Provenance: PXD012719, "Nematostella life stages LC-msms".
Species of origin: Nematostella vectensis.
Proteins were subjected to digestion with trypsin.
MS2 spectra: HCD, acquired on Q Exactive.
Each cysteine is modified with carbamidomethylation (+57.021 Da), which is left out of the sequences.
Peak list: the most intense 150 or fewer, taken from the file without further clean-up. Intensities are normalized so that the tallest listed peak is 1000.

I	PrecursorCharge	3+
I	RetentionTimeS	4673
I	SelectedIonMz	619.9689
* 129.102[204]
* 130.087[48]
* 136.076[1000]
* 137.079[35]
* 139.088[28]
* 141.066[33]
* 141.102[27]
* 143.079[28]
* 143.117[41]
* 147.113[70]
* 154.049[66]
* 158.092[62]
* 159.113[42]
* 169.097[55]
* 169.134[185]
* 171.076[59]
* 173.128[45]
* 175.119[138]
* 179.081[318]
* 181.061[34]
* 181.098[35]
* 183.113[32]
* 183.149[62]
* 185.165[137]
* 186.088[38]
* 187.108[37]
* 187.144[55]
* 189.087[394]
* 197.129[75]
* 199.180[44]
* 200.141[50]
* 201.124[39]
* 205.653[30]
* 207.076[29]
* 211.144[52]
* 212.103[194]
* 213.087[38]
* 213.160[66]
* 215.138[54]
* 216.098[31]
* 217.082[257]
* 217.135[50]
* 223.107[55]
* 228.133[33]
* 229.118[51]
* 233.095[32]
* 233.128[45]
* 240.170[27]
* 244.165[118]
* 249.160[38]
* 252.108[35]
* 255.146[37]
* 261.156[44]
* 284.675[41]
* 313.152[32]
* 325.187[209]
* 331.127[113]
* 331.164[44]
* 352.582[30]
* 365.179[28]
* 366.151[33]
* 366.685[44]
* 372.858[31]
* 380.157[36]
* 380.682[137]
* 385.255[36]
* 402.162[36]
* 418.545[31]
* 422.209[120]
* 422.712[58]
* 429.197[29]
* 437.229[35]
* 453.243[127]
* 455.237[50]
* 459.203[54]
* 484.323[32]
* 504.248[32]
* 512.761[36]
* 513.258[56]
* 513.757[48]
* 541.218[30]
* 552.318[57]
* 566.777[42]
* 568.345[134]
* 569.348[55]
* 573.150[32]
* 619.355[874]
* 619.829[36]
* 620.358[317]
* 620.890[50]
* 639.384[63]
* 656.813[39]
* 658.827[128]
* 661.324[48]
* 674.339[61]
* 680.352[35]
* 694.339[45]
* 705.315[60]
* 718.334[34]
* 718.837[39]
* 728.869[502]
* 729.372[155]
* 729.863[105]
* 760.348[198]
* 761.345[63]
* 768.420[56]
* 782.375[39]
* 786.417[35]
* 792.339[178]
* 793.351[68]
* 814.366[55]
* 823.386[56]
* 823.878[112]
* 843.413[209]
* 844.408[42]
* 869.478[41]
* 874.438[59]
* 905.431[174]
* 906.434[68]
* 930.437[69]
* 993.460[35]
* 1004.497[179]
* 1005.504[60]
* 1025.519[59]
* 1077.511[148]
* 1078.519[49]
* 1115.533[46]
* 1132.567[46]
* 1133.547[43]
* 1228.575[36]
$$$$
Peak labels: 129.102 -> y1-H2O | 130.087 -> y1-NH3 | 147.113 -> y1 | 189.087 -> a2 | 217.082 -> b2 | 261.156 -> y2 | 325.187 -> int. PNL | 331.127 -> b3 | 402.162 -> b4 | 453.243 -> int. PNLQ | 541.218 -> y4-NH3 | 566.777 -> y9²⁺ | 680.352 -> y11²⁺ | 705.315 -> y5 | 728.869 -> y12²⁺ | 729.372 -> y12²⁺ isotope | 792.339 -> y6 | 905.431 -> y7 | 906.434 -> y7 isotope | 1004.497 -> y8 | 1005.504 -> y8 isotope | 1115.533 -> y9-NH3 | 1132.567 -> y9
Peptide candidates:
1) SENAPNLQVLSFCHNK (very strong)
Modifications: only the fixed ones
Formula: C79H124N24O26S
Monoisotopic mass: 1856.8839 Da
Error: +0.5 ppm
Matched intensity: 27%
Cleavages seen: 11 of 15
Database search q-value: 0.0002
Protein match: Uncharacterized protein (NEMVEDRAFT_v1g222210, A7T4H0)
Protein's organism: Nematostella vectensis
Observed mass: 1856.885 Da